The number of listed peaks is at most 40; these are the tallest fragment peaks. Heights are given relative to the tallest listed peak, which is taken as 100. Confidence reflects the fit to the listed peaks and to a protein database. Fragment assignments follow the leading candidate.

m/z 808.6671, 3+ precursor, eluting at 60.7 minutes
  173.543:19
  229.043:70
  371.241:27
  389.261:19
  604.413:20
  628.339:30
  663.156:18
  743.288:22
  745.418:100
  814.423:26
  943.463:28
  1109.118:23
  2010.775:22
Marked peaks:
371.241  y3
628.339  y5
814.423  y6
943.463  y7
Plausible peptides:
* SADC[Carbamidomethyl]SVQTDDEDSAEWEQPVR | 60%
* something else | 40%

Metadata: Sample organism: Homo sapiens. Sample conditions: material: frontal cortex; clinical group: Alzheimer's disease. Proteins were subjected to digestion with trypsin. Recorded with HCD fragmentation (instrument: Orbitrap Eclipse).